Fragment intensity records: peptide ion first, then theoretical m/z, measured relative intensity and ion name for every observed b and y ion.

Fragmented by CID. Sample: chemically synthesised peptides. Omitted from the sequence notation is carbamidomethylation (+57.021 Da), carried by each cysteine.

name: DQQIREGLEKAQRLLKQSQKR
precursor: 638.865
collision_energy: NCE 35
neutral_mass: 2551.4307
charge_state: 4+
masses: [216.13,216.14,244.09,258.82,259.66,303.21,321.17,323.69,334.21,372.15,386.25,387.73,414.20,423.56,428.93,431.27,444.27,452.61,466.24,485.24,495.31,518.28,518.30,535.27,538.33,576.02,578.87,593.67,595.03,599.31,636.37,641.34,642.90,646.36,678.42,708.06,727.77,742.46,770.38,770.46,774.46,776.91,793.45,806.98,827.40,833.46,863.53,887.54,890.00,892.04,940.48,954.04,956.56,1000.63,1034.61,1061.59,1069.53,1091.15,1125.62,1156.73,1189.67,1197.62,1219.21,1268.66,1396.72,1552.82,1612.96]
heights: [1,1,8,1,1,3,1,4,1,6,1,4,3,1,1,3,2,5,3,3,27,20,20,3,10,6,12,8,33,6,1,1,3,17,100,8,40,62,62,62,11,9,93,45,14,8,3,5,14,7,12,21,7,3,1,2,20,1,2,1,1,2,1,1,1,1,1]
ann: ["y5+++","y3++","b2+","y6+++","y4++","y2+","b5++","y5++","y8+++","b3+","y9+++","y6++","b7++","b11+++","y10+++","y3+","y7++","y11+++","b12+++","b4+","y12+++","b13+++","y4+","b9++","y13+++","y14+++","y9++","b15+++","y15+++","b10++","b16+++","b5+","y10++","y5+","y11++","b18+++","y18+++","y12++","b6+","y19+++","y6+","b13++","b20+++","y13++","b7+","b14++","y14++","y7+","b15++","y15++","b8+","b16++","y16++","y8+","y17++","b18++","b9+","y18++","b19++","y9+","b20++","b10+","y20++","b11+","b12+","b13+","y13+"]

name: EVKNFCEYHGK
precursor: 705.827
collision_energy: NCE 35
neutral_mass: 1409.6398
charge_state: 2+
masses: [204.13,229.12,317.15,341.19,357.21,397.17,454.20,470.70,471.26,504.26,527.72,591.77,604.26,618.32,632.77,633.30,641.31,778.36,793.33,907.40,940.40,1054.44,1070.46,1182.54,1207.52,1264.54,1281.60]
heights: [6,1,1,15,4,1,6,2,6,27,10,99,7,9,33,38,100,2,36,9,45,81,5,9,13,5,1]
ann: ["y2+","b2+","y5++","y3+","b3+","y6++","b7++","y7++","b4+","y4+","y8++","y9++","b9++","b5+","b10++","y5+","y10++","b6+","y6+","b7+","y7+","y8+","b8+","y9+","b9+","b10+","y10+"]

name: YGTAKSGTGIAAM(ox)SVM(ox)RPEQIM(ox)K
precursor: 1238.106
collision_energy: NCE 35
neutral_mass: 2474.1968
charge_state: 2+
masses: [393.18,407.23,521.27,535.29,608.30,613.30,664.33,665.33,761.39,766.37,770.37,779.87,823.39,857.92,917.49,934.46,936.48,970.96,977.97,1007.52,1034.99,1042.02,1064.52,1077.54,1078.55,1091.54,1128.06,1156.57,1163.59,1165.05,1225.59,1250.62,1312.62,1397.66,1411.69,1468.70,1539.73,1558.72,1652.82,1709.84,1714.83,1810.89,1867.91,1940.92,1954.94]
heights: [4,1,7,7,11,1,1,6,20,11,1,1,5,1,15,6,31,10,25,25,5,17,22,35,22,44,8,29,22,100,6,7,3,9,18,10,22,6,6,11,18,2,12,21,16]
ann: ["b4+","y3+","b5+","y4+","b6+","b13++","y5+","b7+","y6+","b8+","y13++","b16++","b9+","b17++","y7+","y17++","b10+","b19++","y18++","b11+","b20++","y19++","y8+","y20++","b12+","b21++","y21++","y22++","y9+","b22++","b13+","y10+","b14+","y11+","b15+","y12+","y13+","b16+","y14+","y15+","b17+","y16+","y17+","b19+","y18+"]

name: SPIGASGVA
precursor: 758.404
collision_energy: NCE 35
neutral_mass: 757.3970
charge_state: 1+
masses: [298.18,355.20,426.23,461.24,513.27,570.29,574.32,669.36,671.37]
heights: [2,1,5,6,8,11,8,100,2]
ann: ["b3+","b4+","b5+","y6+","b6+","b7+","y7+","b8+","y8+"]

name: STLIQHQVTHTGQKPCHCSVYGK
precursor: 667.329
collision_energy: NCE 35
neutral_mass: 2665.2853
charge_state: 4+
masses: [189.09,204.13,277.15,284.13,302.17,337.48,357.17,367.20,382.54,412.53,415.26,416.22,425.70,435.23,454.25,455.21,466.27,474.22,477.92,504.78,507.90,543.31,553.30,553.59,554.24,573.31,587.27,606.31,618.29,620.29,623.83,652.00,652.34,662.98,680.37,705.34,708.67,710.83,713.33,716.37,734.35,751.35,761.35,767.37,780.42,789.05,808.43,821.73,826.74,828.94,829.88,840.73,850.39,860.43,880.40,907.50,908.96,929.94,977.49,993.97,1008.55,1010.42,1057.50,1062.50,1101.02,1107.47,1126.53,1145.61,1150.55,1183.07,1235.57,1303.68]
heights: [1,2,1,18,6,1,2,6,1,2,7,1,2,1,2,2,4,1,1,5,5,3,15,15,13,9,17,7,7,91,8,20,20,1,3,10,73,12,6,3,6,34,37,11,3,100,5,23,95,3,14,18,5,2,8,7,2,10,1,9,7,2,1,6,2,7,1,1,1,1,1,1]
ann: ["b2+","y2+","y5++","y7+++","b3+","y8+++","y6++","y3+","b10+++","y10+++","b4+","b11+++","y7++","b12+++","b8++","y11+++","y4+","y12+++","b13+++","b9++","y13+++","b5+","y5+","y14+++","y9++","b10++","y15+++","b16+++","y10++","y16+++","b11++","b17+++","b12++","y17+++","b6+","b18+++","y18+++","y12++","y6+","b13++","b19+++","y19+++","y13++","b20+++","b14++","y20+++","b7+","b21+++","y21+++","b15++","y14++","b22+++","y7+","y22+++","y15++","b8+","b16++","y16++","b17++","y17++","b9+","y8+","b18++","y18++","b19++","y9+","y19++","b10+","b20++","y20++","y10+","b12+"]

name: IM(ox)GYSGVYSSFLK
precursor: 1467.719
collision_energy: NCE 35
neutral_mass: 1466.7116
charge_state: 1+
masses: [481.21,494.30,568.24,581.33,625.27,724.33,744.39,843.46,887.40,900.48,974.43,987.51,1061.46,1150.58,1207.60,1208.53,1321.61,1354.63]
heights: [2,8,1,25,1,11,60,12,8,29,3,38,6,9,100,26,25,10]
ann: ["b4+","y4+","b5+","y5+","b6+","b7+","y6+","y7+","b8+","y8+","b9+","y9+","b10+","y10+","y11+","b11+","b12+","y12+"]

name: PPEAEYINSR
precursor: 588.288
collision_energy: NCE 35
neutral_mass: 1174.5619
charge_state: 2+
masses: [175.12,195.11,262.15,324.16,376.19,391.20,395.19,489.28,491.24,524.24,539.76,652.34,687.30,781.38,800.38,852.42,914.43,981.46,1001.46,1078.52]
heights: [1,2,4,4,8,1,4,10,1,9,100,18,4,12,5,28,2,16,2,26]
ann: ["y1+","b2+","y2+","b3+","y3+","y6++","b4+","y4+","y8++","b5+","y9++","y5+","b6+","y6+","b7+","y7+","b8+","y8+","b9+","y9+"]

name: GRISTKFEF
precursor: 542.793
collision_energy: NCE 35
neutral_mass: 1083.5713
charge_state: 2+
masses: [166.09,214.13,258.15,295.13,322.20,327.21,395.73,414.25,436.23,442.20,460.25,514.28,515.29,570.29,643.39,671.34,758.37,790.46,871.46,919.50]
heights: [8,5,1,7,1,4,28,8,3,19,100,3,19,4,84,2,4,48,5,5]
ann: ["y1+","b2+","b5++","y2+","b6++","b3+","b7++","b4+","y7++","y3+","b8++","y8++","b5+","y4+","b6+","y5+","y6+","b7+","y7+","b8+"]

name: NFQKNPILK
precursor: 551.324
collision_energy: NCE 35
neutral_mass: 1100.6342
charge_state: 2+
masses: [260.20,262.12,365.19,373.28,390.18,420.77,421.73,470.33,478.27,494.30,518.27,584.38,632.32,712.47,729.37,840.53,842.45,955.54,987.60]
heights: [37,21,13,20,35,15,25,64,100,53,37,83,39,97,7,86,50,42,1]
ann: ["y2+","b2+","b6++","y3+","b3+","y7++","b7++","y4+","b8++","y8++","b4+","y5+","b5+","y6+","b6+","y7+","b7+","b8+","y8+"]